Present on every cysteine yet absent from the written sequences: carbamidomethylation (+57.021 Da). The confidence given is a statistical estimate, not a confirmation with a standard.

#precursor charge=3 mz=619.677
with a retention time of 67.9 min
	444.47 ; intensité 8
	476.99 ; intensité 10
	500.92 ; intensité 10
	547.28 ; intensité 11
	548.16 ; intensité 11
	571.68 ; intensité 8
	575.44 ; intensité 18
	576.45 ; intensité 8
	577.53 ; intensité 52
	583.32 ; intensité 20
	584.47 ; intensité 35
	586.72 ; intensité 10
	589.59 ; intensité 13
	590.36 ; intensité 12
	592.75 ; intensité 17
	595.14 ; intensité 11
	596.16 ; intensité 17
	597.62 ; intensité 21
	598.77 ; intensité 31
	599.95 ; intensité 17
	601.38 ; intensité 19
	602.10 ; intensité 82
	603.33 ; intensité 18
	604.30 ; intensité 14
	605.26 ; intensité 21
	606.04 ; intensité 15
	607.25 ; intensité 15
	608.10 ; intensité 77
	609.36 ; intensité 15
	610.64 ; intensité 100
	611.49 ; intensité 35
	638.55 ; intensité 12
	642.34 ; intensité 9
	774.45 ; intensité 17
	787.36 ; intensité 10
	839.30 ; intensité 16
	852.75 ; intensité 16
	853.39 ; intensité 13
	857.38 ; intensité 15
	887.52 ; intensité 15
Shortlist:
1. DLK(+6)PSNLLLNTTCDLK(+6), probability 0.45
2. DLK(+6)PSNLLINTTCDLK(+6), probability 0.20
Leucine and isoleucine cannot be told apart here.
Interpreted peaks, taking the likeliest candidate: b8++ 444.47, b9++ 500.92, b5 547.28, y10++ 598.77, b11++ 608.10, y5 642.34, b7 774.45, y7 857.38, b8 887.52

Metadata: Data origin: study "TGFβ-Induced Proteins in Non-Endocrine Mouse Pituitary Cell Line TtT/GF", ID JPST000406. Sample organism: Mus musculus. Proteolytic enzyme: trypsin. Recorded on LTQ Orbitrap. Fragment tolerance: 0.5 m/z.